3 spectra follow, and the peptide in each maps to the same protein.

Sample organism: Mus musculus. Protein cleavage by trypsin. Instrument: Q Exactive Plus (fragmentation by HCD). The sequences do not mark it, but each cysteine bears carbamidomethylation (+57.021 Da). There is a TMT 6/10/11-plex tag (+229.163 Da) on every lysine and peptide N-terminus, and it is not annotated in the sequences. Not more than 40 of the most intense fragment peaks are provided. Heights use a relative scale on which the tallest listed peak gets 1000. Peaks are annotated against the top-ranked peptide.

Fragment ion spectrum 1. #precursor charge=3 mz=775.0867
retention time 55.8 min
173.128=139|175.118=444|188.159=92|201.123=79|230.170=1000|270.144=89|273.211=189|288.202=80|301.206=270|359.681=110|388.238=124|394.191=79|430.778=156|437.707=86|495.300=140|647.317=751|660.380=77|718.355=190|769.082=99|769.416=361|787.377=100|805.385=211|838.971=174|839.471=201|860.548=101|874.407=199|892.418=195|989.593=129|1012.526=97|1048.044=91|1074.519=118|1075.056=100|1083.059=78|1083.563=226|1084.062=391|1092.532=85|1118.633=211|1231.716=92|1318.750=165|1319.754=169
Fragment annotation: 173.128 (internal-SL-CO), 175.118 (y1), 201.123 (internal-SL), 230.170 (tag ion), 273.211 (a1), 288.202 (y2), 301.206 (b1), 388.238 (b2), 430.778 (y5(2+)), 495.300 (y6(2+)), 647.317 (b5), 718.355 (b6), 769.082 (parent-H2O(3+)), 769.416 (parent-NH3(3+)), 787.377 (b7-H2O), 805.385 (b7), 838.971 (y13(2+)), 839.471 (y13(2+) isotope), 860.548 (y5), 874.407 (b8-H2O), 892.418 (b8), 989.593 (y6), 1074.519 (b10-H2O), 1092.532 (b10), 1118.633 (y7), 1231.716 (y8), 1318.750 (y9), 1319.754 (y9 isotope)
Candidate peptides:
1) ASSGDASSLSIEETNKLR (prob. 0.99)

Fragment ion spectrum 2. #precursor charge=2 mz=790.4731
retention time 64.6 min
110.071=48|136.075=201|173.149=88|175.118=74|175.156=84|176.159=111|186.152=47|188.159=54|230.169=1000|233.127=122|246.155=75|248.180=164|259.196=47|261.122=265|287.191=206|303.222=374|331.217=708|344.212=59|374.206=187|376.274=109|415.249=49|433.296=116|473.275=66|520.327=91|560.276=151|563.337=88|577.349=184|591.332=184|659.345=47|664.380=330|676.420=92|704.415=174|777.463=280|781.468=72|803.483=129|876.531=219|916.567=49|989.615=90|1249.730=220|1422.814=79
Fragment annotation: 136.075 (Y immonium), 230.169 (tag ion), 233.127 (internal-PY-CO), 261.122 (internal-PY), 303.222 (a1), 331.217 (b1), 374.206 (internal-PYI), 376.274 (y1), 433.296 (y2), 473.275 (internal-PYIV), 520.327 (y3), 563.337 (a3), 577.349 (y4), 591.332 (b3), 664.380 (y5), 676.420 (a4), 704.415 (b4), 777.463 (y6), 781.468 (parent-H2O(2+)), 803.483 (b5), 876.531 (y7), 916.567 (b6), 989.615 (y8), 1249.730 (y10)
Candidate peptides:
1) TPYIVLSGSGK (prob. 0.99)

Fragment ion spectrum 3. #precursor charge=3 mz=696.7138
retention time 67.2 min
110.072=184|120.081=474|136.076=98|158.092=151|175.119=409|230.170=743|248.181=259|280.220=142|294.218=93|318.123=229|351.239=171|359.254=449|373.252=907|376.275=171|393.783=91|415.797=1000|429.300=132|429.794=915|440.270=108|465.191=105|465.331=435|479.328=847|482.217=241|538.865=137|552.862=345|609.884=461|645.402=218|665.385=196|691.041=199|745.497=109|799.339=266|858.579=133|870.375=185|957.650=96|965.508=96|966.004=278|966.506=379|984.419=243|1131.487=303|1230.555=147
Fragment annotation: 120.081 (F immonium), 158.092 (y1-NH3), 175.119 (y1), 230.170 (tag ion), 294.218 (b1(2+)), 318.123 (y2-NH3), 373.252 (b3(2+)), 429.794 (b4(2+)), 465.191 (y3-NH3), 479.328 (b5(2+)), 482.217 (y3), 552.862 (b6(2+)), 609.884 (b7(2+)), 645.402 (b8(2+)), 691.041 (parent-NH3(3+)), 745.497 (b3), 799.339 (y6), 858.579 (b4), 870.375 (y7), 957.650 (b5), 984.419 (y8), 1131.487 (y9), 1230.555 (y10)
Candidate peptides:
1) KGTIVFNATSEFCR (prob. 0.99)

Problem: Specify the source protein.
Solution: U4/U6.U5 tri-snRNP-associated protein 1 (Sart1, Q9Z315).

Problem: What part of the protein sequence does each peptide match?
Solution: ASSGDASSLSIEETNKLR (110-127), KGTIVFNATSEFCR (554-567), TPYIVLSGSGK (787-797).

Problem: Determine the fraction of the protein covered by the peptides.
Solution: Together they cover 43 out of 806 residues (5%).